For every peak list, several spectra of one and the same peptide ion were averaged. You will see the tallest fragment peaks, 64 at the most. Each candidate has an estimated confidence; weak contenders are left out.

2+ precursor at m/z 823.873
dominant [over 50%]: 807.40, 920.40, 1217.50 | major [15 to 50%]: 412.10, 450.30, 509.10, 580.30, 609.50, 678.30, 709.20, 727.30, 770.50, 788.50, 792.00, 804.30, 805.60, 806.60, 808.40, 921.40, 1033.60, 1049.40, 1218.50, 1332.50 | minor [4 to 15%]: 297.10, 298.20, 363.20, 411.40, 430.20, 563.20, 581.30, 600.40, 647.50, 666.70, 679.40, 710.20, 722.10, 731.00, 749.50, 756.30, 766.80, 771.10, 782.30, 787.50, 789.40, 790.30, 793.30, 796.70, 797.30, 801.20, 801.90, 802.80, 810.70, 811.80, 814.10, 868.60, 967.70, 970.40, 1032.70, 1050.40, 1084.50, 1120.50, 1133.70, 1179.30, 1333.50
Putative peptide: EGQDPAEIEDLSSEK (prob. 99%)
Modifications: none | Chemical formula: C67H107N17O31 | Matched intensity: 68% | Bond coverage: 11 of 14 | Protein: Cytoplasmic 60S subunit biogenesis factor ZNF622 (Znf622, Q7TM96) | Residues: 351-365 | Species: Rattus norvegicus | Order taken from the database: E1-G2, S13-K15
Peak assignments: y3 at 363.20; y4 at 450.30; y5 at 563.20; y6 at 678.30; y7 at 807.40; y8 at 920.40; y9 at 1049.40; y10 at 1120.50; y11 at 1217.50; y11²⁺ at 609.50; y12 at 1332.50; y12²⁺ at 666.70; y13²⁺ at 731.00; b4 at 430.20; b7 at 727.30; b10 at 1084.50; y7-NH3 at 790.30; y11-H2O²⁺ at 600.40; b3-H2O at 297.10; b3-NH3 at 298.20; b4-H2O at 412.10; b5-H2O at 509.10; b6-H2O at 580.30; b7-H2O at 709.20; b11-H2O at 1179.30; y6 13C at 679.40; y7 13C at 808.40; y8 13C at 921.40; y9 13C at 1050.40; y11 13C at 1218.50; y12 13C at 1333.50

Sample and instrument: The sample was sourced from Rattus norvegicus. Fragmentation type: CID. Fragment tolerance: 0.5 m/z.